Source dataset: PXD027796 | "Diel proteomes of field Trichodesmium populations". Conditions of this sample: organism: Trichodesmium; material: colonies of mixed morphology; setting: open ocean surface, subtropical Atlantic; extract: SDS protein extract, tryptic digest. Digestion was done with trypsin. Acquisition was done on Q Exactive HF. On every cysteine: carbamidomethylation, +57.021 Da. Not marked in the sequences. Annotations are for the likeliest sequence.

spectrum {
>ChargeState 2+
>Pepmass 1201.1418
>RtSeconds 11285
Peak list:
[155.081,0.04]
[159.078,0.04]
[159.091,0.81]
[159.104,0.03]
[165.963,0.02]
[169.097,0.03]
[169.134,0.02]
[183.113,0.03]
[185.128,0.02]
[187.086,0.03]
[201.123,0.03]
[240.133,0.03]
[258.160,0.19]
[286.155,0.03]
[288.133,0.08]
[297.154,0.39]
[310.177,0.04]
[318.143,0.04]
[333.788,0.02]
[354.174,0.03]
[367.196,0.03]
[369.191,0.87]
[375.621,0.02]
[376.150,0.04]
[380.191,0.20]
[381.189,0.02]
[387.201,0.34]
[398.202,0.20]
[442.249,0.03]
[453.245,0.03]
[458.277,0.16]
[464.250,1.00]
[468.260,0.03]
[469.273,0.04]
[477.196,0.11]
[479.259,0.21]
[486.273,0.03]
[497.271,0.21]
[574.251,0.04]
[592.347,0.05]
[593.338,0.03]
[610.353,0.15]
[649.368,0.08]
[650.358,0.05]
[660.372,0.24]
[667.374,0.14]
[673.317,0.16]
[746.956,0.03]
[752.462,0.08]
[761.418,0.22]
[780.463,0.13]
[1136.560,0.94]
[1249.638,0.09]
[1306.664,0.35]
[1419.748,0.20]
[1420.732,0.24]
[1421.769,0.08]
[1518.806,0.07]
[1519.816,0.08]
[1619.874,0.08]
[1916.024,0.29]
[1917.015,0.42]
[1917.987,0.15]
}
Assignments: none made
First choice: no confident match
Neutral mass: 2400.269 Da